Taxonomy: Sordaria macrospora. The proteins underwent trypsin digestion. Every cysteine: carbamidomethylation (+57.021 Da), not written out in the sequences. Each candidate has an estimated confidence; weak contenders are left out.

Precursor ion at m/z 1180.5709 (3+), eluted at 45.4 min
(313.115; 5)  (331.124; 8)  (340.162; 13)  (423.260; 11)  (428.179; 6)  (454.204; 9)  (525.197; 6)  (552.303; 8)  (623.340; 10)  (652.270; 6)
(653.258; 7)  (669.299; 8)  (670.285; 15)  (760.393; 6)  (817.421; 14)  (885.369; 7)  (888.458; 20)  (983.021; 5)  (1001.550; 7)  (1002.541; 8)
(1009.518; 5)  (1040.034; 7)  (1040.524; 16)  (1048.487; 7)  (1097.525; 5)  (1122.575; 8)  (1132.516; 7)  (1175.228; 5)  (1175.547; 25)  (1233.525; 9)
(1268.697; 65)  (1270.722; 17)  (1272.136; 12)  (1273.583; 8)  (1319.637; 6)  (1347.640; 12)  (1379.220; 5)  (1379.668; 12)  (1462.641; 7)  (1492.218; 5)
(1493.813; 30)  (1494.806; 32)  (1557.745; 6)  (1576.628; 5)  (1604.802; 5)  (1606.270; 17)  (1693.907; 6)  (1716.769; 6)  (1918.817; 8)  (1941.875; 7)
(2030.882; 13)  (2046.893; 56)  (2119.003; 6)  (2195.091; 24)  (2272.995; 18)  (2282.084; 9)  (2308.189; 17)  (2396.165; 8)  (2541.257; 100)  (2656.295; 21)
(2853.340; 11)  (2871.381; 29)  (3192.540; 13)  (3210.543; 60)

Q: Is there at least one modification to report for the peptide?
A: The answer is yes: acetylation on the N-terminus.

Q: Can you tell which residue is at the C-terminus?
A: K (lysine).

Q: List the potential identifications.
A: (ac)-SSNPNQNTNPHIDDRDAQPQPGLIAGHAEYIK
Estimated confidence: very high, 99%

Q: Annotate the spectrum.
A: {"423.26": "y(3)", "552.30": "y(4)", "623.34": "y(5)", "760.39": "y(6)", "817.42": "y(7)", "888.46": "y(8)", "1001.55": "y(9)", "1268.70": "y(12)", "1493.81": "y(14)", "1040.03": "y(19)^2+", "2541.26": "y(23)", "331.12": "b(3)", "428.18": "b(4)", "670.29": "b(6)", "885.37": "b(8)", "1233.53": "b(11)", "1918.82": "b(17)", "2046.89": "b(18)", "3192.54": "y(29)-17", "313.12": "b(3)-18", "525.20": "b(5)-17", "652.27": "b(6)-18", "653.26": "b(6)-17", "340.16": "internal PNQ", "454.20": "internal NPNQ", "669.30": "internal PNQNTN", "1494.81": "y(14) isotope"}

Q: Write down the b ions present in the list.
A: b3, b4, b6, b8, b11, b17 and b18.